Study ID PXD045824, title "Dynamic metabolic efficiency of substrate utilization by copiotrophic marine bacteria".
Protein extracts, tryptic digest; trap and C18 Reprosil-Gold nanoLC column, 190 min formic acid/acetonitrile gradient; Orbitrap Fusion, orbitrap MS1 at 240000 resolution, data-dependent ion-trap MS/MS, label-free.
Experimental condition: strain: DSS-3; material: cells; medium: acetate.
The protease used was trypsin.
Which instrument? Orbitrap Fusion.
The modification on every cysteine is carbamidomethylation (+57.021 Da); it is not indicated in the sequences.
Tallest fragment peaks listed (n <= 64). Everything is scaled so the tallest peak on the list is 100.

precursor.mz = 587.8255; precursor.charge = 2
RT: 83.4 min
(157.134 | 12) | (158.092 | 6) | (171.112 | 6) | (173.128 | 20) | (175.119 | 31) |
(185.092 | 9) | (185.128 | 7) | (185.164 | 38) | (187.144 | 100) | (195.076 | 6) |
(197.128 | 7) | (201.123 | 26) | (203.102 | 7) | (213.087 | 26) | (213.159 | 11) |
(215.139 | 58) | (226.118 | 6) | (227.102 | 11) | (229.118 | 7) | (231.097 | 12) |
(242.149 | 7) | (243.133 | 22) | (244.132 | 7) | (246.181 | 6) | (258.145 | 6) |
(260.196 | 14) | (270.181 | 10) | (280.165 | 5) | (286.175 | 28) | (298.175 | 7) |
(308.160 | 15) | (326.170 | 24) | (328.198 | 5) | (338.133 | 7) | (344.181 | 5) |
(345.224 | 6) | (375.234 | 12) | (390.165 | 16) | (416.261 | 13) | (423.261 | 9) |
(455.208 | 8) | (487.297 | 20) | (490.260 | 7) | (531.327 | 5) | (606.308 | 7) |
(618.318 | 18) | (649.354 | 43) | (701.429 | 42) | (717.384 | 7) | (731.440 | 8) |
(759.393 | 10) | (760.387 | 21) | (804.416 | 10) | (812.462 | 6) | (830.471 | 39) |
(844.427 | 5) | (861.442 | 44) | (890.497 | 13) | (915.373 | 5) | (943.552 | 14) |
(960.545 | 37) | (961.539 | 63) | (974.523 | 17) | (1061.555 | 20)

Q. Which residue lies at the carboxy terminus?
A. R (arginine).

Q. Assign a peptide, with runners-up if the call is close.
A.
1) ISLGSVQDLSR (confident)

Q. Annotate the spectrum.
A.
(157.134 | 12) ? | (158.092 | 6) y1-NH3 | (171.112 | 6) ? | (173.128 | 20) a2 | (175.119 | 31) y1 |
(185.092 | 9) ? | (185.128 | 7) ? | (185.164 | 38) ? | (187.144 | 100) ? | (195.076 | 6) ? |
(197.128 | 7) ? | (201.123 | 26) b2 | (203.102 | 7) ? | (213.087 | 26) ? | (213.159 | 11) ? |
(215.139 | 58) ? | (226.118 | 6) ? | (227.102 | 11) ? | (229.118 | 7) ? | (231.097 | 12) ? |
(242.149 | 7) ? | (243.133 | 22) ? | (244.132 | 7) ? | (246.181 | 6) ? | (258.145 | 6) int(SLG) |
(260.196 | 14) ? | (270.181 | 10) ? | (280.165 | 5) ? | (286.175 | 28) ? | (298.175 | 7) ? |
(308.160 | 15) ? | (326.170 | 24) ? | (328.198 | 5) ? | (338.133 | 7) ? | (344.181 | 5) ? |
(345.224 | 6) ? | (375.234 | 12) y3 | (390.165 | 16) ? | (416.261 | 13) ? | (423.261 | 9) ? |
(455.208 | 8) ? | (487.297 | 20) ? | (490.260 | 7) y4 | (531.327 | 5) ? | (606.308 | 7) ? |
(618.318 | 18) y5 | (649.354 | 43) ? | (701.429 | 42) ? | (717.384 | 7) y6 | (731.440 | 8) ? |
(759.393 | 10) ? | (760.387 | 21) ? | (804.416 | 10) y7 | (812.462 | 6) ? | (830.471 | 39) ? |
(844.427 | 5) ? | (861.442 | 44) y8 | (890.497 | 13) ? | (915.373 | 5) ? | (943.552 | 14) ? |
(960.545 | 37) ? | (961.539 | 63) ? | (974.523 | 17) y9 | (1061.555 | 20) y10
Probably co-isolated: ETIEITAAGLR, 2+, precursor 587.33. Ions: b2 231.097, b3 344.181, y3 345.224, y4 416.261, y5 487.297, y7 701.429, y8 830.471, y9 943.552